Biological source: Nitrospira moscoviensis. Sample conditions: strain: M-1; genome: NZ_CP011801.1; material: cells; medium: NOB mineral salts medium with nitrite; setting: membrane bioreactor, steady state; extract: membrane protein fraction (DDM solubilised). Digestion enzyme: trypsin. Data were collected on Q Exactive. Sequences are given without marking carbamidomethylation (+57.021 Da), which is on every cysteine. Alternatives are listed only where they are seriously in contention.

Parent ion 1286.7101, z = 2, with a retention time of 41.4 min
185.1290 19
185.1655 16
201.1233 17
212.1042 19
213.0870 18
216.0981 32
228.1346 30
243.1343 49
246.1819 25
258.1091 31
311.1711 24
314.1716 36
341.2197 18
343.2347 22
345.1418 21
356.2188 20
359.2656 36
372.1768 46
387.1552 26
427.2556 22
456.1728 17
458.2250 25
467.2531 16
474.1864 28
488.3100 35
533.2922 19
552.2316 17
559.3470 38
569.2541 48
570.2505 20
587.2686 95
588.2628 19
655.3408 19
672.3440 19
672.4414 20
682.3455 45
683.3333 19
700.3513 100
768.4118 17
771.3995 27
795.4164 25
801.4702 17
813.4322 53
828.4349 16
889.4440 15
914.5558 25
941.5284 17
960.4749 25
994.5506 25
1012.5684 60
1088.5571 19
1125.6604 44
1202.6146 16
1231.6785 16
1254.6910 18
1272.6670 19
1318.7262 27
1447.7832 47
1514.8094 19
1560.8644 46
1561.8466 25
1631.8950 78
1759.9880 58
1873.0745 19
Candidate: LSQEELIKAIESMSVLELAELVK, very strong, 99%
Formula: C114H198N26O38S
Precursor mass error: -1.0 ppm
Intensity explained: 76%
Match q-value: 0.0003
Source protein: Multifunctional fusion protein (rplJL, A0A0K2G9H7)
Taxon: Nitrospira moscoviensis
Neutral mass: 2571.406 Da
Order not fixed by the main ion series: L1-S2, Q3-E4, M13-V15, V22-K23
Assigned peaks: 700.3513: b6 | 587.2686: b5 | 1631.8950: y15 | 1012.5684: b9 | 1759.9880: y16 | 813.4322: b7 | 243.1343: int EL | 569.2541: b5-H2O | 1447.7832: y13 | 372.1768: int EEL | 1560.8644: y14 | 682.3455: b6-H2O | 1125.6604: b10 | 559.3470: y5 | 359.2656: y3 | 314.1716: int AIE | 488.3100: y4 | 216.0981: int SQ | 258.1091: int QE | 474.1864: int SQEE | 1318.7262: y12 | 771.3995: b14-H2O++ | 994.5506: b9-H2O | 458.2250: b4 | 914.5558: y8 | 795.4164: b7-H2O | 246.1819: y2 | 311.1711: b3-H2O | 427.2556: int LELA | 345.1418: int SQE | 356.2188: int ELI | 570.2505: b5-NH3 | 672.4414: y6 | 185.1290: int AI | 1873.0745: y17 | 683.3333: b6-NH3 | 1254.6910: b11 | 201.1233: b2 | 941.5284: b8 | 801.4702: y7 | 1231.6785: y11